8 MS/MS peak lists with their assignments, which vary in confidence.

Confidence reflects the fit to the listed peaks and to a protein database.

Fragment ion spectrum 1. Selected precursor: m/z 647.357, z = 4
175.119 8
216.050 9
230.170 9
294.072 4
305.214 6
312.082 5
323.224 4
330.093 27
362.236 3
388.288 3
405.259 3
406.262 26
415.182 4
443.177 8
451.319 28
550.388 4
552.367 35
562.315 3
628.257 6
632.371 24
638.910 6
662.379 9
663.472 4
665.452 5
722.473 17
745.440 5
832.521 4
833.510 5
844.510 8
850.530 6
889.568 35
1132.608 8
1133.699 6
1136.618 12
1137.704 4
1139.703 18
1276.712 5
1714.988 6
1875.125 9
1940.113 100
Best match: unknown
Measured neutral mass: 2585.399 Da

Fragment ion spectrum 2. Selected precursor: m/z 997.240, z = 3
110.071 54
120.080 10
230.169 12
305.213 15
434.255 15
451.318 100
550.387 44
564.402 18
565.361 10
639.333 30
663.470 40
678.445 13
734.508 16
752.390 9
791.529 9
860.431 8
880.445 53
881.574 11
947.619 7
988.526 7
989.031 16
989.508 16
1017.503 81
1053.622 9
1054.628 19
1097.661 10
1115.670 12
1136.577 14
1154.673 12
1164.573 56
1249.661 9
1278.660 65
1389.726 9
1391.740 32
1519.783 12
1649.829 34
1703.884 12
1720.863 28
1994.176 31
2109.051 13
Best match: [TMTpro]-LLQQQSLPQTGEQELESLVLK[TMTpro] (prob. 0.60); or none of these (prob. 0.40)
Measured neutral mass: 2988.698 Da
Identified fragments:
cleaved tag 305.213
y1 451.318
y2 564.402
y3 663.470
b7-H2O 1097.661
b7 1115.670

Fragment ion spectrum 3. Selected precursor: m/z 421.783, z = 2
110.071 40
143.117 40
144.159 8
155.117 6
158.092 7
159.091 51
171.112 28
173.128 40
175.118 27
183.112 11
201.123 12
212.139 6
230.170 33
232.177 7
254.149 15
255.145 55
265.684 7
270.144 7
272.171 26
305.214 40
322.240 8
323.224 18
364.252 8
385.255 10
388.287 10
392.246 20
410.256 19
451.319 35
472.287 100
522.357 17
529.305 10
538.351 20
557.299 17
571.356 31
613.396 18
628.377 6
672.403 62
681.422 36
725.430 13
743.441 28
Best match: no reliable match
Measured neutral mass: 841.551 Da

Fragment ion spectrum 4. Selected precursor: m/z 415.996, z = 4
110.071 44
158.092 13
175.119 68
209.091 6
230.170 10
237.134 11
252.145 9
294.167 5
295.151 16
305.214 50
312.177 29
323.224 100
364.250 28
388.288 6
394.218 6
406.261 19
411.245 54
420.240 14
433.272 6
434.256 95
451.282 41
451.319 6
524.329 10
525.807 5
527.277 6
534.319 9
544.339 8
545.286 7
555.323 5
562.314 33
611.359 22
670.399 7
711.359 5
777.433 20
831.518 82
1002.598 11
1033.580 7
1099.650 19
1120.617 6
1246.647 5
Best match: not identified
Measured neutral mass: 1659.955 Da

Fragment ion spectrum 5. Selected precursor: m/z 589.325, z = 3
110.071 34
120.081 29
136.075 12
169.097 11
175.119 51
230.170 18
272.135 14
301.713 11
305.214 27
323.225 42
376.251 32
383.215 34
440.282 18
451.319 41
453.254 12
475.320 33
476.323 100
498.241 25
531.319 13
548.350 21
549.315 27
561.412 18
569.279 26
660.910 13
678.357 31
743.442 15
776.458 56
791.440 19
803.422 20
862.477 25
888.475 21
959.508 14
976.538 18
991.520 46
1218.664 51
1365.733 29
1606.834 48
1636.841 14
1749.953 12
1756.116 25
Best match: not identified
Measured neutral mass: 1764.953 Da

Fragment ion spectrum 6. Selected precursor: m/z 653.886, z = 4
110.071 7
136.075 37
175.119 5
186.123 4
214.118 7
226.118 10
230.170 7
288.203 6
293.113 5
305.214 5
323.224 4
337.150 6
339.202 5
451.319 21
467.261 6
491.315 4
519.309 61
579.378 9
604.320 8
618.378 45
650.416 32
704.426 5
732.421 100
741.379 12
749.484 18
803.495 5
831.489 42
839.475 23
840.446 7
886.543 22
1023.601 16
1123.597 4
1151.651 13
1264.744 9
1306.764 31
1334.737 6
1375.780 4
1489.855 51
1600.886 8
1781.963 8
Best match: unassigned
Measured neutral mass: 2611.515 Da

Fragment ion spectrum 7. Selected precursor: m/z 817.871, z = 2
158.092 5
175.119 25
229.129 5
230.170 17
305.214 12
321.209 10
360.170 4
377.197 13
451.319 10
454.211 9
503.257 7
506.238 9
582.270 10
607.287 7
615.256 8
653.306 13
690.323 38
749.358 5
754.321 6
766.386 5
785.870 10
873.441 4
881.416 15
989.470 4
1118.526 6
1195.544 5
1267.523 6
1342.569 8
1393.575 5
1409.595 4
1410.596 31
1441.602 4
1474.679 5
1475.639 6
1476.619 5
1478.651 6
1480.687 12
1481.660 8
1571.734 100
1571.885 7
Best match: [+304.2071]-C[+45.9877]QALDM[+15.9949]TEMAR (prob. 0.90)
Measured neutral mass: 1633.727 Da
Identified fragments:
y1-NH3 158.092
y1 175.119
y2-NH3 229.129
cleaved tag 305.214
y3-NH3 360.170
y3 377.197
b1 454.211
y4 506.238
b2 582.270
y5 607.287
b3 653.306
y6-CH4SO 690.323
b4-NH3 749.358
y6 754.321
b4 766.386
prec-CH4SO(2+) 785.870
b5 881.416
y9-CH4SO 989.470

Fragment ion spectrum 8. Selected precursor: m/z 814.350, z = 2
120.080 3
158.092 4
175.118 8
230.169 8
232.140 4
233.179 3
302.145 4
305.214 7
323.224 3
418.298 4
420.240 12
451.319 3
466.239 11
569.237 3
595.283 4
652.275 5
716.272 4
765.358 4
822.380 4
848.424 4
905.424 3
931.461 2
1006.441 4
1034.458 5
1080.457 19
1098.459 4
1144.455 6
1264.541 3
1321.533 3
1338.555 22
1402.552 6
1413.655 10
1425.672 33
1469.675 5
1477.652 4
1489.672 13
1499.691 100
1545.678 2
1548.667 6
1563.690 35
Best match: [+304.2071]-DC[+45.9877]M[+15.9949]LGM[+15.9949]EFSGR (prob. 0.90)
Measured neutral mass: 1626.685 Da
Identified fragments:
F immonium 120.080
y1-NH3 158.092
y1 175.118
y2 232.140
y3-NH3 302.145
cleaved tag 305.214
b1 420.240
y4 466.239
b2 569.237
y5 595.283
b3-CH4SO 652.275
b3 716.272
b4-CH4SO 765.358
b5-CH4SO 822.380
y8-CH4SO 848.424
b7-CH4SO 1098.459
y10-CH4SO 1144.455

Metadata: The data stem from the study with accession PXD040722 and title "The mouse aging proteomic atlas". Sample source (organism): Mus musculus. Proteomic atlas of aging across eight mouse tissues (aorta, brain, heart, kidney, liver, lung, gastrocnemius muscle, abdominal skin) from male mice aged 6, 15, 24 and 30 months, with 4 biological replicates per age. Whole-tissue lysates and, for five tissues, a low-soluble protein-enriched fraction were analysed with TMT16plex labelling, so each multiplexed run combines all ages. Peptides were produced with trypsin as the protease. Analysis was carried out on Orbitrap Fusion Lumos.